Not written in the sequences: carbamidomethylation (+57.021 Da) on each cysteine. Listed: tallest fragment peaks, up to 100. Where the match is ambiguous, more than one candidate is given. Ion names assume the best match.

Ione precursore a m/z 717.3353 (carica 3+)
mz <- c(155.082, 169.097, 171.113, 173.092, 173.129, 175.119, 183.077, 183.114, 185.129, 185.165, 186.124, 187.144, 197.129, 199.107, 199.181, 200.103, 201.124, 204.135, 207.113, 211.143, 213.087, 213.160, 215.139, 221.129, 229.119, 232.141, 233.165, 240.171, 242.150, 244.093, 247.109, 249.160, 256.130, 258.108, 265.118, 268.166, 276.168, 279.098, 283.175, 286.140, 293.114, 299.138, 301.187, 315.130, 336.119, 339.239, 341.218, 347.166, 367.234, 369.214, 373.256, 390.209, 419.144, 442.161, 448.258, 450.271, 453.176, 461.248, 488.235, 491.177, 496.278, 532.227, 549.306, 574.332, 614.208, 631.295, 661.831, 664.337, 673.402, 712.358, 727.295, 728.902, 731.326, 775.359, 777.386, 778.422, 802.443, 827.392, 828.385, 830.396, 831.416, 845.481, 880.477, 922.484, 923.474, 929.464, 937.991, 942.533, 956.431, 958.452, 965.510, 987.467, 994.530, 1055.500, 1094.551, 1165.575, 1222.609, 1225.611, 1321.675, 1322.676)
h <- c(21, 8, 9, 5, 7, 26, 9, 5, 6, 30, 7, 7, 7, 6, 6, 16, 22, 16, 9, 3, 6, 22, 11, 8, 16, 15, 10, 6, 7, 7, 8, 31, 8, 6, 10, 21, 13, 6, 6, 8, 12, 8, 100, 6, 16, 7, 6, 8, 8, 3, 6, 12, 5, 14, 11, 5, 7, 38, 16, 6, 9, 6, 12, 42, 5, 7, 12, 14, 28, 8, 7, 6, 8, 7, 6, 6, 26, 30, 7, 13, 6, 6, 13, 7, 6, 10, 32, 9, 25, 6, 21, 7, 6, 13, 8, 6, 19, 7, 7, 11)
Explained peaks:
- y2, 204.135
- y3, 301.187
- y4, 448.258
- y5, 549.306
- y6, 664.337
- y7, 827.392
- y8, 956.431
- y9, 1055.500
- y11, 1225.611
- y12, 1322.676
- y12^2, 661.831
- y13^2, 712.358
- b3, 336.119
- b5, 614.208
- b6, 727.295
- y2-18, 186.124
- y3-18, 283.175
- TPG internal, 256.130
- PGL internal, 268.166
- PGLV internal, 367.234
- ITPG internal, 369.214
- DYY internal, 442.161
- PGLVE internal, 496.278
Possible peptides:
* GDYYDITPGLVEYDTFPGK (prob. 0.99)
Modifications: none; Monoisotopic mass: 2148.9892 Da; Error: -2.4 ppm; Backbone bonds with an ion: 13 of 18; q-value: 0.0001; Protein match: CENP-V/GFA domain-containing protein (MXAN_5524, Q1D106); Protein positions: 114-132; Species: Myxococcus xanthus; Order taken from the database: G1-Y3, Y4-D5, G9-L10, G18-K19

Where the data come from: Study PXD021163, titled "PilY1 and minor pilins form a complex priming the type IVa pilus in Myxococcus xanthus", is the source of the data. Sample: Myxococcus xanthus DK 1622. Sample conditions: strain: DK1622 derivative. Cleaved with trypsin. The data come from Q Exactive.